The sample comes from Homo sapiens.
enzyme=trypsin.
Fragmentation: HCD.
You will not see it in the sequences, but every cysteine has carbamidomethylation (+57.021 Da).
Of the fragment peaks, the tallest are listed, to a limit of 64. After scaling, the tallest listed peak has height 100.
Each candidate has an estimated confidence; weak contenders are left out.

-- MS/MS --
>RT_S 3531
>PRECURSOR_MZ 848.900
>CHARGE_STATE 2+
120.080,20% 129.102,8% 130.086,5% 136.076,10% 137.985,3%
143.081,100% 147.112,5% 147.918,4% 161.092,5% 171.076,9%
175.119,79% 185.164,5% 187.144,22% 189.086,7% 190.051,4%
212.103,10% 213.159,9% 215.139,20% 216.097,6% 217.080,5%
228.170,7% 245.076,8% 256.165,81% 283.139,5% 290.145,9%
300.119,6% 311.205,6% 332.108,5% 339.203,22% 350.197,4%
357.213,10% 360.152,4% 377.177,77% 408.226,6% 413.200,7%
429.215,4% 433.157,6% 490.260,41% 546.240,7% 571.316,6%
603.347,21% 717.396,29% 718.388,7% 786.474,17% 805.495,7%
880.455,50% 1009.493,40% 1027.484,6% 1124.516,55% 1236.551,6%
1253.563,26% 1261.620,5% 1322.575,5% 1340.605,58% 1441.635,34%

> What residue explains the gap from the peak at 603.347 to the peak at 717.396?
Difference 114.049, in line with asparagine (N) (residue mass 114.043).

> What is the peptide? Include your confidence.
(carb)-VLTSEDEYNLLSDR
Certainty: 90%
Runners-up: nothing close

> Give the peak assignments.
y1 175.119, y2 290.145, y3 377.177, y4 490.260, y5 603.347, y6 717.396, y7 880.455, y8 1009.493, y9 1124.516, y10 1253.563, y11 1340.605, y12 1441.635, b1 143.081, b2 256.165, b3 357.213, y3-NH3 360.152, y10-NH3 1236.551, y11-H2O 1322.575, b3-H2O 339.203, a2 228.170, internal-TS-CO 161.092, internal-TS-H2O 171.076, internal-LT-CO 187.144, internal-TS 189.086, internal-LT 215.139, internal-SE 217.080, internal-ED 245.076, internal-SED 332.108, internal-TSED 433.157, immonium Y 136.076

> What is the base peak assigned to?
The ion b1 accounts for m/z 143.081: the first residue (V), charge 1+.